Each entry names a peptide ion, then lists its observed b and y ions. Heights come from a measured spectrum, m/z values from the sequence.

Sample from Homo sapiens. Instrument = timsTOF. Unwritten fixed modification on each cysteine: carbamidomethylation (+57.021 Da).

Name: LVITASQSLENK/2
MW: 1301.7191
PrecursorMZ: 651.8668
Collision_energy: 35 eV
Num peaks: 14
213.160 93 b2
427.292 100 b4
498.329 76 b5
503.282 65 y4
585.361 58 b6
590.314 28 y5
718.373 56 y6
800.451 37 b8
805.405 30 y7
876.442 54 y8
913.535 26 b9
977.490 52 y9
1090.574 34 y10
1156.621 76 b11

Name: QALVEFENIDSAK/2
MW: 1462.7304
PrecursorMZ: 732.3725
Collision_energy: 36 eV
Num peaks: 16
305.182 41 y3
313.187 100 b3
412.255 67 b4
420.209 63 y4
533.293 15 y5
541.298 34 b5
647.336 28 y6
688.366 35 b6
776.378 29 y7
817.409 12 b7
923.447 56 y8
1044.536 11 b9
1052.490 80 y9
1151.558 43 y10
1246.595 10 b11
1264.642 24 y11

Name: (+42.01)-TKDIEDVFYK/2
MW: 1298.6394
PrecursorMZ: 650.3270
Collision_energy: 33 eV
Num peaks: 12
310.176 47 y2
387.187 99 b3
457.245 69 y3
500.271 65 b4
556.313 89 y4
671.340 63 y5
744.341 100 b6
800.383 48 y6
843.409 88 b7
913.467 52 y7
990.478 84 b8
1028.494 81 y8

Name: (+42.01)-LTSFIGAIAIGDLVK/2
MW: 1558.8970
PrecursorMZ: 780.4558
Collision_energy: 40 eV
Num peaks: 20
257.150 41 b2
344.182 100 b3
359.265 46 y3
474.292 29 y4
491.250 32 b4
531.314 21 y5
604.334 66 b5
644.398 37 y6
661.356 18 b6
715.435 29 y7
732.393 61 b7
828.519 31 y8
845.477 49 b8
899.556 60 y9
916.514 39 b9
956.578 80 y10
1029.598 14 b10
1069.662 49 y11
1216.730 24 y12
1303.762 20 y13